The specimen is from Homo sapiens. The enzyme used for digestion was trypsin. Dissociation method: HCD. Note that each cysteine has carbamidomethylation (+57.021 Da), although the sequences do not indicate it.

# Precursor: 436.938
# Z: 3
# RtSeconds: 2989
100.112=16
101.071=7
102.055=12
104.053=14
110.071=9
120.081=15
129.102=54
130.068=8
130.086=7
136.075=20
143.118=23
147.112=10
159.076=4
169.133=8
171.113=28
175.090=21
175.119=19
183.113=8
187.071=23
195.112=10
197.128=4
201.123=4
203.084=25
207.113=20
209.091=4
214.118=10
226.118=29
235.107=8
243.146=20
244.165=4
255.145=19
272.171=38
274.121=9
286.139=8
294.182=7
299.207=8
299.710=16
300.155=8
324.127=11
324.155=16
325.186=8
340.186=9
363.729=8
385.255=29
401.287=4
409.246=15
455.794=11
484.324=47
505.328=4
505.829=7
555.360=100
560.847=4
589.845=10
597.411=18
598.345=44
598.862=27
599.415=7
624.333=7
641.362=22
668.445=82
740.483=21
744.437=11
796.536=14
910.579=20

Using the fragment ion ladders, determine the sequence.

At charge 3+, a precursor m/z of 436.938 gives a neutral mass of 1307.792 Da.

In the y series, reading runs from the C-terminus and begins at water plus a proton (19.018):
y1 175.119: +156.101 = R
y2 272.171: +97.052 = P
y3 385.255: +113.084 = L/I
y4 484.324: +99.069 = V
y5 555.360: +71.036 = A
y6 668.445: +113.085 = L/I
y7 796.536: +128.091 = K
y8 910.579: +114.043 = N
Last y -> MH+ (whole peptide): 398.22 = a stretch that the mass alone does not identify

For the b series, read from the N-terminus and start from a proton (1.007):
b2 171.113: +170.106 = a gap, perhaps A + V, or G + L/I
b3 300.155: +129.042 = E
b 641.362: +341.207 = a stretch that the mass alone does not identify

Between the cleavages of b 300.155 and y 910.579, by the precursor mass: 99.07 = V

From these steps alone: [170.106]EVNKLAVLPR. Each L may be isoleucine.

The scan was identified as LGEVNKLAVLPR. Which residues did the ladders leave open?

170.106 = LG (calculated 170.106)
Its calculated mass is 1307.793 Da, and the precursor gives 1307.792.

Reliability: 0.99
Peak annotations: imm E = 102.055, a2 = 143.118, internal-GE-CO = 159.076, b2 = 171.113, y1 = 175.119, internal-GE = 187.071, internal-VN = 214.118, internal-NK = 243.146, y2-NH3 = 255.145, y2 = 272.171, internal-GEV = 286.139, b3 = 300.155, y3 = 385.255, y8++ = 455.794, y4 = 484.324, y9++ = 505.328, y5 = 555.360, y10-H2O++ = 560.847, y11-NH3++ = 589.845, b6-NH3 = 624.333, b6 = 641.362, y6 = 668.445, y7 = 796.536, y8 = 910.579